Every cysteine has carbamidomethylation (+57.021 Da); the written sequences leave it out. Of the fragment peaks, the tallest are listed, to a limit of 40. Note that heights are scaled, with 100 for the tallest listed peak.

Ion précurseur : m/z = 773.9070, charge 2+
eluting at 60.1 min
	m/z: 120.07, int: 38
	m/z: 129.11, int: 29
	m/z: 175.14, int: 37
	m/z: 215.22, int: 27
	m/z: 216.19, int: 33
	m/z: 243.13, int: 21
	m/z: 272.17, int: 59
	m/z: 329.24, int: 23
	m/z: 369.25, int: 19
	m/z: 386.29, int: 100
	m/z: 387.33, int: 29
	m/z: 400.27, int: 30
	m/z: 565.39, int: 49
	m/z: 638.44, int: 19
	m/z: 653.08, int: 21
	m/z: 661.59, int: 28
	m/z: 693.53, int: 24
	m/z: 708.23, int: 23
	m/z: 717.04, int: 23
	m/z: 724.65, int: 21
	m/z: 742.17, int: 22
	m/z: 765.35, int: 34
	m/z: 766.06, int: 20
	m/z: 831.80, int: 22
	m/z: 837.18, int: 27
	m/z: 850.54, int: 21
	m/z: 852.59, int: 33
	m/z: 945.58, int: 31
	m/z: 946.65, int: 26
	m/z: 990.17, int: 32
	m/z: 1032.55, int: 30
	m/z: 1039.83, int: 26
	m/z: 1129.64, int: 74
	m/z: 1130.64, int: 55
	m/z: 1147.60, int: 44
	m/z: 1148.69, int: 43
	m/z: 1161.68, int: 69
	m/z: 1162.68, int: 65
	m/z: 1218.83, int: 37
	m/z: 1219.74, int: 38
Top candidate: NTLASTQEELATLR, strong
Mods: none; Calculated mass: 1545.7999 Da; Precursor error: -0.3 ppm; Share of listed intensity explained: 19%; Backbone bonds with an ion: 5 of 13; Source protein: Centrosome-associated protein CEP250 (CEP250, S8GH32); Protein's organism: Toxoplasma gondii; Order taken from the database: S5-L13
Assignments: 175.14 -> y1 +R, 1147.60 -> y10, 1218.83 -> y11 +A, 717.04 -> y13²⁺ +TL, 216.19 -> b2 +NT, 329.24 -> b3 +L, 400.27 -> b4 +A, 765.35 -> p-H2O²⁺

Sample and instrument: This one is from Toxoplasma gondii. Digestion: trypsin. Recorded on Orbitrap Eclipse. MS2 resolution: low (0.5 m/z tolerance).